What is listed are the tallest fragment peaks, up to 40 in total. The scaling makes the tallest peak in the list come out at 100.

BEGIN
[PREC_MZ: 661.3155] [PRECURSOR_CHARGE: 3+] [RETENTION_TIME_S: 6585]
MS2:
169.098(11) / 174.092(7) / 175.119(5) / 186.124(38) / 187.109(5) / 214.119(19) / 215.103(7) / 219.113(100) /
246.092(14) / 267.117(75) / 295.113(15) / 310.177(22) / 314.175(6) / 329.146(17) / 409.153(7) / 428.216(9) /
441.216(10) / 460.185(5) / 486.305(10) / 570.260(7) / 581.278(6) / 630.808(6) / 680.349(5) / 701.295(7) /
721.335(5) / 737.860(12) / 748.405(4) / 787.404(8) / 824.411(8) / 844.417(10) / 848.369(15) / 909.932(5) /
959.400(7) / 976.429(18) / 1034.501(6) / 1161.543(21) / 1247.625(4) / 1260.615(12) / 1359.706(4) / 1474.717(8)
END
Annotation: 267.117: a2 | 186.124: internal NV-CO | 310.177: y2 | 1161.543: y8 | 214.119: internal NV | 976.429: y7 | 329.146: internal NVD | 848.369: y6 | 295.113: b2 | 246.092: internal MN | 1260.615: y9 | 737.860: y11^2 | 844.417: y13^2 | 441.216: y3 | 428.216: internal NVDV | 1474.717: y11 | 787.404: y12^2 | 409.153: b3 | 570.260: y4 | 701.295: y5 | 215.103: internal VD | 959.400: y7-NH3 | 581.278: y8^2 | 630.808: y9^2 | 909.932: y14^2 | 460.185: internal MNVD | 187.109: internal VD-CO | 680.349: y10^2 | 1359.706: y10
Sequence: YMNVDVVK(cam)QFMEMYK - 90%
Modified residues: carbamidomethylation on K8 | Formula: C89H136N20O25S3 | Intensity explained: 70% | Bond coverage: 13 of 14 | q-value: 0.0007 | Precursor neutral mass: 1980.925 Da

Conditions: Sample origin: Bombyx mori. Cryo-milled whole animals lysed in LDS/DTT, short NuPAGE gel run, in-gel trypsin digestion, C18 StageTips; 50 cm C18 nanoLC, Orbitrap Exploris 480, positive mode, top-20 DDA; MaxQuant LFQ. Sample conditions: material: whole animal; time: pupa, day 3 post-pupation; stage: pupa. For digestion, trypsin was used. Spectra from Orbitrap Exploris 480, fragmentation method HCD.